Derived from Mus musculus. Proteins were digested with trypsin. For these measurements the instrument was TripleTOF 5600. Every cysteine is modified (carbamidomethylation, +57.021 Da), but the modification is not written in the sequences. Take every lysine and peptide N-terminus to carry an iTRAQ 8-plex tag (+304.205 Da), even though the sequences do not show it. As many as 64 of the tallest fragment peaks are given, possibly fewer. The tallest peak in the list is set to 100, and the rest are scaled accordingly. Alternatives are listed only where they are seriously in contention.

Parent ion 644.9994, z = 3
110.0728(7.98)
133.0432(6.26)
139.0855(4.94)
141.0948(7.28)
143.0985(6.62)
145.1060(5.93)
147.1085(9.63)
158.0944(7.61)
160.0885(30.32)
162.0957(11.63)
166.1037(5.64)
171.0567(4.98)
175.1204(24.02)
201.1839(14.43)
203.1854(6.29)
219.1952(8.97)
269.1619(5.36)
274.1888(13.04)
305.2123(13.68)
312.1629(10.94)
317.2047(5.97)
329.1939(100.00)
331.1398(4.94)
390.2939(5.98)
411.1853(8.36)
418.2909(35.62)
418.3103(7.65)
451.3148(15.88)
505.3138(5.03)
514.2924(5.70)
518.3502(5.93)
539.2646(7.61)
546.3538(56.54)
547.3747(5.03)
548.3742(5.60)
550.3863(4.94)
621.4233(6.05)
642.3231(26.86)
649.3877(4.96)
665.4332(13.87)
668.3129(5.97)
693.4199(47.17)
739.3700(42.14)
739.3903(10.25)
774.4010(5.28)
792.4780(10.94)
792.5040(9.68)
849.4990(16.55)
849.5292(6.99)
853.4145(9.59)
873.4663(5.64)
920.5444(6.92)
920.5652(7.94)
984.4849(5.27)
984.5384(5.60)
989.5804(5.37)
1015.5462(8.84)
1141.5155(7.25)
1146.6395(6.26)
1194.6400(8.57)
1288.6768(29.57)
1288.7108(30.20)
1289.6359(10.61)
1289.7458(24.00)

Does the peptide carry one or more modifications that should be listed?
Negative.

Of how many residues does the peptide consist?
15 amino acid residues.

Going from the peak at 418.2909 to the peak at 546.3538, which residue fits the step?
The gap comes to 128.0629. The residue that fits is glutamine (Q), residue mass 128.0586.

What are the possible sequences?
IQFVGACNPPTDPGR [99%]

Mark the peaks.
133.0432 = Imm-C(cam); 158.0944 = y1-NH3; 175.1204 = y1; 305.2123 = intact tag; 312.1629 = y3-NH3; 329.1939 = y3; 411.1853 = int(PPTD); 418.2909 = b1; 518.3502 = a2; 546.3538 = b2; 642.3231 = y6; 665.4332 = a3; 693.4199 = b3; 739.3700 = y7; 792.5040 = b4; 849.4990 = b5; 853.4145 = y8; 920.5444 = b6; 1141.5155 = y11; 1194.6400 = b8

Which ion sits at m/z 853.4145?
At m/z 853.4145 the ion is y8, which denotes the last 8 residues (NPPTDPGR), charge 1+.

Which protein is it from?
Cytoplasmic dynein 1 heavy chain 1 (Dync1h1, Q9JHU4), residues 2704 to 2718.